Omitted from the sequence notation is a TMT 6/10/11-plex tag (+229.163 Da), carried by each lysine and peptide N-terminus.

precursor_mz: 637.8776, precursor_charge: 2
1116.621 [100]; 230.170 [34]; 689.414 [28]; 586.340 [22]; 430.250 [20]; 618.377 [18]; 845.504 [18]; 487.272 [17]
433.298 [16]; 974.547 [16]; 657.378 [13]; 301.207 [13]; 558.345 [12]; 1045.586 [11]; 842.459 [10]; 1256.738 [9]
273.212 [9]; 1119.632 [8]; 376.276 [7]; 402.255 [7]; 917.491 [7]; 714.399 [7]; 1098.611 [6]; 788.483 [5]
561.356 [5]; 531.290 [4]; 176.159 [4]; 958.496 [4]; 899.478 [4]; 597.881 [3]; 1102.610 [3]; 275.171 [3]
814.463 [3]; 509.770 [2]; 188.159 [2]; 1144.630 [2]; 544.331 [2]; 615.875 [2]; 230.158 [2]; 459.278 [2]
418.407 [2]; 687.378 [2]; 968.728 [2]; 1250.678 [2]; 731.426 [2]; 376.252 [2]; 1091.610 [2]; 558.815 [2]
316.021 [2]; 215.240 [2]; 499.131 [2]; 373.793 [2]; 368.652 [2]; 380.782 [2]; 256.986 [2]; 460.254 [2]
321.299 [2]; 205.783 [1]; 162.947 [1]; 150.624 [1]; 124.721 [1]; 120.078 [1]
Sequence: AEGVAGQGK (confidence 99%)
Molecular formula: C49[13C]8H97N13[15N]2O17
Monoisotopic mass: 1273.7396 Da
Backbone bonds with an ion: 8 of 8
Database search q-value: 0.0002
Protein match: Ribosome-binding protein 1 (RRBP1, Q28298)
Position in protein: 682-690
Observed mass: 1273.741 Da
Ions assigned:
230.170  intact tag
273.212  a1
301.207  b1
376.276  y1
402.255  a2
430.250  b2
433.298  y2
459.278  a3
487.272  b3
544.331  y3-NH3
558.345  a4
561.356  y3
586.340  b4
618.377  y4
657.378  b5
689.414  y5
714.399  b6
788.483  y6
814.463  a7
842.459  b7
845.504  y7
899.478  b8
974.547  y8

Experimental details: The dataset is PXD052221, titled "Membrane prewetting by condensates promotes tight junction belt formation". Sampled organism(s): Canis lupus familiaris. Experimental condition: strain: MDCK-II. Enzymatic digestion was performed using trypsin. Instrument of acquisition: Orbitrap Fusion Lumos.